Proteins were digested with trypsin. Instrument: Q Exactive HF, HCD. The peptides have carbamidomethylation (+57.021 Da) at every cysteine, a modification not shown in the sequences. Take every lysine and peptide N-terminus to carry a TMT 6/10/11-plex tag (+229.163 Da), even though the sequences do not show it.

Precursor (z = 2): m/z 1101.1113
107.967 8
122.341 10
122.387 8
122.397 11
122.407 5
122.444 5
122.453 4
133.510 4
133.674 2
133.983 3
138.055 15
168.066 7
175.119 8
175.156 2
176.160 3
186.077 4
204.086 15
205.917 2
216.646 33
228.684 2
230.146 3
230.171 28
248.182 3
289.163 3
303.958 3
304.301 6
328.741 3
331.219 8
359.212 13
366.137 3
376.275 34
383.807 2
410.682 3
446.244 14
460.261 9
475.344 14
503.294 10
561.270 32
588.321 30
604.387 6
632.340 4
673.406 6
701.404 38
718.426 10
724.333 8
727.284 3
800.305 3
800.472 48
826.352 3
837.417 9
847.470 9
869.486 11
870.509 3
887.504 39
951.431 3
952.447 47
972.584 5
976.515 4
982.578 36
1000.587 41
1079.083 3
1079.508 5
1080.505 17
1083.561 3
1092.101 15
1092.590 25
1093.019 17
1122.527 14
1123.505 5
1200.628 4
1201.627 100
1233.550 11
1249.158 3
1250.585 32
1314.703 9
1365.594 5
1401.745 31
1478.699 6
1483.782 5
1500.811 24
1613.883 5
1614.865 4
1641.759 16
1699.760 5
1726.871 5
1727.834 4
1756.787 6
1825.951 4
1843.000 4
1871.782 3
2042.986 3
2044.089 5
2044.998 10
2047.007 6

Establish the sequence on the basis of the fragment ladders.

Precursor neutral mass is 2200.208 Da (m/z 1101.1113, charge state 2+).

With water plus a proton (19.018) as the starting point, the y ladder from the C-terminus reads:
y1 376.275: +357.257 = K(+229.16)
y2 475.344: +99.069 = V
y3 604.387: +129.043 = E
y4 718.426: +114.039 = N
y5 847.470: +129.044 = E
y6 976.515: +129.045 = E
y8 1201.627: +225.112 = tentatively P + Q, order unknown
y9 1314.703: +113.076 = L/I
y10 1401.745: +87.042 = S
y11 1500.811: +99.066 = V
y12 1613.883: +113.072 = L/I
y14 1843.000: +229.117 = tentatively Q + T, order unknown
Gap from the last y ion to MH+: 358.22 = E with the terminal +229.16

The b series is read from the N-terminus and starts from a proton (1.007):
b1 359.212: +358.205 = E with the terminal +229.16
b2 460.261: +101.049 = T
b3 588.321: +128.060 = Q
b4 701.404: +113.083 = L/I
b5 800.472: +99.068 = V
b6 887.504: +87.032 = S
b7 1000.587: +113.083 = L/I
b 1483.782: +483.195 = an open gap
b 1726.871: +243.089 = tentatively D + Q, or E + N, or G + W, order unknown
b 1825.951: +99.080 = V
Remainder from the last b ion to MH+ minus water: 357.25 = K(+229.16)

What the steps support is ETQLVSL[225.112 Da]EENEVK; they leave the rest open. Each L may be isoleucine.

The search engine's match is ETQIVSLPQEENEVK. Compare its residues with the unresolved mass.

225.112 = PQ (calculated 225.111)
Peptide mass: 2200.199 Da (calculated).

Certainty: very strong
Peak assignments:
230.171	whole tag
331.219	a1+
359.212	b1+
376.275	y1+
460.261	b2+
475.344	y2+
588.321	b3+
604.387	y3+
673.406	a4+
701.404	b4+
718.426	y4+
727.284	PQEENE internal
800.472	b5+
847.470	y5+
869.486	b6-H2O+
887.504	b6+
976.515	y6+
982.578	b7-H2O+
1000.587	b7+
1092.101	prec-H2O++
1092.590	prec-NH3++
1201.627	y8+
1314.703	y9+
1401.745	y10+
1483.782	b11+
1500.811	y11+
1613.883	y12+
1726.871	b13+
1825.951	b14+
1843.000	y14+